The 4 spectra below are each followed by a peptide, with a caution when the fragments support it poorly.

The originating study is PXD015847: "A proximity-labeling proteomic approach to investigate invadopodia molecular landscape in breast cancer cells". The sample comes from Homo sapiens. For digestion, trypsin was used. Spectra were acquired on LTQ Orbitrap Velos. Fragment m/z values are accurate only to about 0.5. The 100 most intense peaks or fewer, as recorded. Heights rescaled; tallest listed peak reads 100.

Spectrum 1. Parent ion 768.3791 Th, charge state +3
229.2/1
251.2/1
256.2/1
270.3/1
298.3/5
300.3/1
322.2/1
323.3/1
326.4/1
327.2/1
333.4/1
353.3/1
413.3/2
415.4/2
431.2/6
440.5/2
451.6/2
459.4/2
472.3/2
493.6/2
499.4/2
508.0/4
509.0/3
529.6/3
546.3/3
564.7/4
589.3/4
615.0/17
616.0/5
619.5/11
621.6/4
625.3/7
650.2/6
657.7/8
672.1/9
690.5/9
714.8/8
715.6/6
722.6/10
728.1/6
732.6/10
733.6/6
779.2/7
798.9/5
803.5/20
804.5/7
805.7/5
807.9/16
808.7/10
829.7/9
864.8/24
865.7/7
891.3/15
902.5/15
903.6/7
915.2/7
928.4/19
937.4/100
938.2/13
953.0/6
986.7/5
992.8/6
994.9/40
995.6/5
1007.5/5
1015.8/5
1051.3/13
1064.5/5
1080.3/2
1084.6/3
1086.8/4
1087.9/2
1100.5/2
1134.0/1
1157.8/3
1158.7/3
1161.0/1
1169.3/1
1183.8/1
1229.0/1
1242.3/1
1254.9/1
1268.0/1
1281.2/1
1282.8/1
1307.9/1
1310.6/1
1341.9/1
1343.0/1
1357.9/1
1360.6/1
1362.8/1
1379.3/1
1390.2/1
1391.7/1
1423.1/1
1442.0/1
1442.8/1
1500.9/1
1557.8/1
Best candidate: unknown

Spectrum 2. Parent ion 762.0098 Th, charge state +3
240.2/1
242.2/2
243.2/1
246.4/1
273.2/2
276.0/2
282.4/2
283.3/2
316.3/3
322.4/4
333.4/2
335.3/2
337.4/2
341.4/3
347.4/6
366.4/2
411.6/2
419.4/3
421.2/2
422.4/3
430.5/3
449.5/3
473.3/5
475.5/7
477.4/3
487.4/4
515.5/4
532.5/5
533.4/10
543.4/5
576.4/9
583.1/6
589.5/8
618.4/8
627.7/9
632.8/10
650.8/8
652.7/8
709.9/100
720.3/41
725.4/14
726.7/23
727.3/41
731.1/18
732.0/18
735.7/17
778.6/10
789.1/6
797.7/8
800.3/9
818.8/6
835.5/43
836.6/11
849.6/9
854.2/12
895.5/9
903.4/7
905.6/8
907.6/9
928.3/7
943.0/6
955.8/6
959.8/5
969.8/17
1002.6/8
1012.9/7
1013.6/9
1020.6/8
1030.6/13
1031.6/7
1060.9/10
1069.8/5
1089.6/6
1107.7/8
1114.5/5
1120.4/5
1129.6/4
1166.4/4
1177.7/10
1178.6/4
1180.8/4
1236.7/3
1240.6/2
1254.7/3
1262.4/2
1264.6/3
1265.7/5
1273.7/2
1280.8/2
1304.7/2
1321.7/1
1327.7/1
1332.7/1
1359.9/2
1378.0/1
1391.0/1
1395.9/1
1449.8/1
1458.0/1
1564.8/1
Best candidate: [Carbamidomethyl]-GPGPEGGGGGSYFSGQGSDTGASLK
Probability: 25%
Not ruled out: GPGPE[Carbamidomethyl]GGGGGSYFSGQGSDTGASLK 5%
These differ only in where the modification sits.
Marked peaks for the first candidate:
347.4: y3
366.4: b4
475.5: y5
477.4: b5-H2O
576.4: y6
589.5: b13 2+
627.7: y13 2+
632.8: b14 2+
725.4: b16 2+
778.6: y8
797.7: b18 2+
835.5: y9
836.6: y9 13C
895.5: y20 2+
905.6: b20 2+
969.8: b22 2+
1020.6: y11
1030.6: b12
1031.6: b12 13C
1069.8: b24 2+
1089.6: y12-H2O
1107.7: y12
1177.7: b13
1178.6: b13 13C
1254.7: y13
1264.6: b14
1321.7: b15
1449.8: b16

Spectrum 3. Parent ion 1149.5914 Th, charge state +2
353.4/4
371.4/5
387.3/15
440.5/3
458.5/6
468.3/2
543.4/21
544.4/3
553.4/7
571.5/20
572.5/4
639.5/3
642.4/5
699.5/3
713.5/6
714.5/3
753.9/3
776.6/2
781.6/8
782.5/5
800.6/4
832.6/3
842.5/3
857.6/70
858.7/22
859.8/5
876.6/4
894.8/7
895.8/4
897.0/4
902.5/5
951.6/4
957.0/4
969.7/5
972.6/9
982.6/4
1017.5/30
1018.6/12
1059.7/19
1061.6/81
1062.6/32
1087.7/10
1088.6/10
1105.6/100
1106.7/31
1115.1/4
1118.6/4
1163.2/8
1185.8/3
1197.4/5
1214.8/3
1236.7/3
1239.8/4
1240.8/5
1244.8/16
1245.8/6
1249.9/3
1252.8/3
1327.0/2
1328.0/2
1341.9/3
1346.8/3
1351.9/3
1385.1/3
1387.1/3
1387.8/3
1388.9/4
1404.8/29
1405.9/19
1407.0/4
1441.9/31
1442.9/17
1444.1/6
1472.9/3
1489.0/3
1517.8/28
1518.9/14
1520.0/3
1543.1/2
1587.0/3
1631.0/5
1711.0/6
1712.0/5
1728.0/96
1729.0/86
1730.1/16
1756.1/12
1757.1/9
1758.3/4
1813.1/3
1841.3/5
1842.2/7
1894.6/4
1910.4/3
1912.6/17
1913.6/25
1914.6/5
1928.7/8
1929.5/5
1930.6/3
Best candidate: KEISLPILC[Carbamidomethyl]NASN[Deamidated]GSAVGVPDR
Probability: 99%
Marked peaks:
353.4: b3-H2O
371.4: b3
387.3: y3
440.5: b4-H2O
458.5: b4
468.3: y4-H2O
543.4: y5
544.4: y5 13C
553.4: b5-H2O
571.5: b5
572.5: b5 13C
642.4: y6
713.5: y7
714.5: y7 13C
781.6: b7
800.6: y8
857.6: y9
858.7: y9 13C
876.6: b8-H2O
894.8: b8
895.8: b8 13C
972.6: y10
1059.7: y11
1239.8: b11
1244.8: y13
1245.8: y13 13C
1327.0: b12
1328.0: b12 13C
1404.8: y14
1405.9: y14 13C
1441.9: b13
1442.9: b13 13C
1517.8: y15
1518.9: y15 13C
1631.0: y16
1711.0: y17-NH3
1712.0: y17-NH3 13C
1728.0: y17
1729.0: y17 13C
1756.1: b17
1757.1: b17 13C
1813.1: b18

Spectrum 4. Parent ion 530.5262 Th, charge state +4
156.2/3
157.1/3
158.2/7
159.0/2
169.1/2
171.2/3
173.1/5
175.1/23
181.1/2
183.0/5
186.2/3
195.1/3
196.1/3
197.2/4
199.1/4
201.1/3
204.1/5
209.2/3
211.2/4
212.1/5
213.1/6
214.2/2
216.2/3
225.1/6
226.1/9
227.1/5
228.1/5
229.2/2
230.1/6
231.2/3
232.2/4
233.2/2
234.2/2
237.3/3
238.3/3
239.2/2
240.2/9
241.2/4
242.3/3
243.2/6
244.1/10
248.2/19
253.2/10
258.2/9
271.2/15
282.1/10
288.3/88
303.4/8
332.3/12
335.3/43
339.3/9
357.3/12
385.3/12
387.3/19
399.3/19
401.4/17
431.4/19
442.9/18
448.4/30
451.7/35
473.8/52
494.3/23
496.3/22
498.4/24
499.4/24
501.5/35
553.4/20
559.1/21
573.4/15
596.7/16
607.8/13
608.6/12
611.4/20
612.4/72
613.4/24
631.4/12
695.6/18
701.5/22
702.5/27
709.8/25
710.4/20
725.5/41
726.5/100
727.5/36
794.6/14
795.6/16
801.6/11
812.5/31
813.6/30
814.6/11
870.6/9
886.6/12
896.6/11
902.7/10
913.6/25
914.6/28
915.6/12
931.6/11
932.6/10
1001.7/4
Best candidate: DGIIVLKYVDGDLC[Carbamidomethyl]PDGIR selected as M+1
Probability: 50%
Marked peaks:
158.2: y1-NH3
173.1: b2
175.1: y1
258.2: a3
271.2: y2-NH3
288.3: y2
399.3: b4
451.7: b8 2+
498.4: b5
501.5: b9 2+
559.1: b10 2+
611.4: b6
701.5: b13 2+
902.7: b8
1001.7: b9